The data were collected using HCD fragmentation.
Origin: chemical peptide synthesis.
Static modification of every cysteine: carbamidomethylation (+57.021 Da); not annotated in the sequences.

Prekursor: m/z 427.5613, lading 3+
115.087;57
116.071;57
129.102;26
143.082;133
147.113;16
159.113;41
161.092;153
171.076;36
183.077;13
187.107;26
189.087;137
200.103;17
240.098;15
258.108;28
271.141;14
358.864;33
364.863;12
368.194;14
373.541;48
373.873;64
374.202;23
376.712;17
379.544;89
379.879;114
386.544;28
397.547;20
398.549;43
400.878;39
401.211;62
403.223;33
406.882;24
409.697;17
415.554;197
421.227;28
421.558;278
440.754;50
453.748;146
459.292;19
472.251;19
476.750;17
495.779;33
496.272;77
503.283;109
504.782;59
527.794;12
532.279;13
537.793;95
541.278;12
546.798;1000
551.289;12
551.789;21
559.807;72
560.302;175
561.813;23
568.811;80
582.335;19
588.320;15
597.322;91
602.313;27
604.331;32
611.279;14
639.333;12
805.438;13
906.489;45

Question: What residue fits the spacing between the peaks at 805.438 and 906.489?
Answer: Spacing 101.051 -> threonine (T), residue mass 101.048.

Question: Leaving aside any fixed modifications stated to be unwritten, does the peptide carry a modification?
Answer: None to report.

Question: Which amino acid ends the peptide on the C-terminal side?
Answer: Lysine (K).

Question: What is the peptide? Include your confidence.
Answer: STSVTNDKLTSK
Estimated probability: 99%

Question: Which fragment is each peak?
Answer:
147.113: y1+
805.438: y7+
403.223: y7++
906.489: y8+
453.748: y8++
503.283: y9++
546.798: y10++
597.322: y11++
398.549: y11+++
189.087: b2+
129.102: y1-H2O+
537.793: y10-H2O++
588.320: y11-H2O++
171.076: b2-H2O+
258.108: b3-H2O+
161.092: a2+
421.558: p-H2O+++
159.113: internal SV-CO
187.107: internal SV